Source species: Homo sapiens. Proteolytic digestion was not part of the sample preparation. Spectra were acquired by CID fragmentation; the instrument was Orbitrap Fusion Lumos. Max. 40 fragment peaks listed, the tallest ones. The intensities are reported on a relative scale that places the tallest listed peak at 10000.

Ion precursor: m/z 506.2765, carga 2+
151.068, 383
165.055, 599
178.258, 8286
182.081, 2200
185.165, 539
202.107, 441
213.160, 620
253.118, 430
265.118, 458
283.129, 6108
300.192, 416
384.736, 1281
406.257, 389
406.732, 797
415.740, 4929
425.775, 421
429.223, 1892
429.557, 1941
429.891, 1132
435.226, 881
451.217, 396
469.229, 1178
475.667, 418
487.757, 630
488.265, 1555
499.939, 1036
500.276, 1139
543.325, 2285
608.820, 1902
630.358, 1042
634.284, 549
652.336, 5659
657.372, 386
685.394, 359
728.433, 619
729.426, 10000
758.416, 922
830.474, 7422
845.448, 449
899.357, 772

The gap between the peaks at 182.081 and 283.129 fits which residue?
The interval measures 101.048 and matches threonine (T), residue mass 101.048.

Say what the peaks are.
182.08 y1, 265.12 y2-H2O, 283.13 y2, 406.73 b8-H2O 2+, 415.74 b8 2+, 451.22 y4-H2O, 469.23 y4, 543.33 b5, 630.36 b6, 729.43 b7, 830.47 b8

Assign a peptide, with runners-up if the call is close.
RLSSVSVTY (confidence 99%)

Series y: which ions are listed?
y1, y2 and y4.